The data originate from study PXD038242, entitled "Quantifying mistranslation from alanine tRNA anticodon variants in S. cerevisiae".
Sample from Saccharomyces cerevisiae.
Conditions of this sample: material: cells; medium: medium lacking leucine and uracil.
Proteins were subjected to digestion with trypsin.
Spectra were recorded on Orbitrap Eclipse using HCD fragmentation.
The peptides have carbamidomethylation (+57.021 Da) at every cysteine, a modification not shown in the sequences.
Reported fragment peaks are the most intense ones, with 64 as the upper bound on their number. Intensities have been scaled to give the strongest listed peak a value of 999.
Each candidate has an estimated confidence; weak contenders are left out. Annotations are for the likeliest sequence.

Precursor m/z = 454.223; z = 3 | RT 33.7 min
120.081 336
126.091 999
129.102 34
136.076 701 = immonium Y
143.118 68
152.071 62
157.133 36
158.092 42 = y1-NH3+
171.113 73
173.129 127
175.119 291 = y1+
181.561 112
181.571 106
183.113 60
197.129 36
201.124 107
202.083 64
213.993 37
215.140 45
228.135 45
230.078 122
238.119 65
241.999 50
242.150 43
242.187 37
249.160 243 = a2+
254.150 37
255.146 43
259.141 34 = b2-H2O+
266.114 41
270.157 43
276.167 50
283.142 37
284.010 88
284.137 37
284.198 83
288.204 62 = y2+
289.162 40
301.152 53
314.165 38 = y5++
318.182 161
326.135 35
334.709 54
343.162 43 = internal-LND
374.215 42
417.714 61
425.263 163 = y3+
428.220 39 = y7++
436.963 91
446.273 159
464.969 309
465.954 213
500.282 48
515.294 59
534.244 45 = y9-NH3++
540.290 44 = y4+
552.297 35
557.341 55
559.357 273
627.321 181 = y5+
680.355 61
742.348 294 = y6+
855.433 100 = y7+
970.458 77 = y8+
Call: YLNDLDSDHIR
Estimated confidence: 0.99
Other possibilities: none in contention
PTMs: none
Elemental formula: C58H89N17O21
Species: Saccharomyces cerevisiae
Precursor neutral mass: 1359.647 Da
Order not shown by the fragments: Y1-N3